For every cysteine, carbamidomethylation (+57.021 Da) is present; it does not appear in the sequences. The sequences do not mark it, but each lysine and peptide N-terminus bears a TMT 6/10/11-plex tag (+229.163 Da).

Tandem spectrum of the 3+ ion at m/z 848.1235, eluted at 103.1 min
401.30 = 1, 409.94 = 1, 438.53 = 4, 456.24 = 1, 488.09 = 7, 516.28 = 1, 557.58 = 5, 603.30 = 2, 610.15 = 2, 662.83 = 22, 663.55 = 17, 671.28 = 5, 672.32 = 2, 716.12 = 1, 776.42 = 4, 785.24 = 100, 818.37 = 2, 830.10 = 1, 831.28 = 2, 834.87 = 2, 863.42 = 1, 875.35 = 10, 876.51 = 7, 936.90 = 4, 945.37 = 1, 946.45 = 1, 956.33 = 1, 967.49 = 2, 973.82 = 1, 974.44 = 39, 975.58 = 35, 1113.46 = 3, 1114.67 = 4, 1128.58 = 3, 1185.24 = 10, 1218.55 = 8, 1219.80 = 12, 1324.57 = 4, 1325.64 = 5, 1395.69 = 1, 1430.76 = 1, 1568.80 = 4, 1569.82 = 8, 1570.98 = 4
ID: VNVEFGVPFPNPANDLSDLLR
Certainty: 99%
Modifications: only the fixed ones; Formula: C113[13C]4H181N28[15N]O34; Theoretical neutral mass: 2541.3430 Da; Protein match: Insulin receptor substrate 4 (IRS4, O14654); Position in protein: 960-980; Taxon: Homo sapiens; Neutral mass: 2541.349 Da; Specificity: one end was not made by the enzyme
Annotation: 557.58 is y10(2+), 662.83 is y12(2+), 671.28 is b4, 672.32 is b4 iso1, 785.24 is y14(2+), 818.37 is b5, 875.35 is b6, 876.51 is b6 iso1, 936.90 is y17(2+), 945.37 is y8, 974.44 is b7, 1113.46 is y10, 1218.55 is b9, 1324.57 is y12, 1568.80 is y14, 1569.82 is a13

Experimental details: Sample source (organism): Homo sapiens. The sample: material: cells (streptavidin-enriched proximity-labeled proteins); genotype: doxycycline-inducible AT1R-APEX overexpression; extract: biotin-streptavidin enrichment; method: TMT multiplexed labeling, Orbitrap. Digestion was done with trypsin. For these spectra the fragmentation method was CID. Fragment m/z values are accurate only to about 0.5.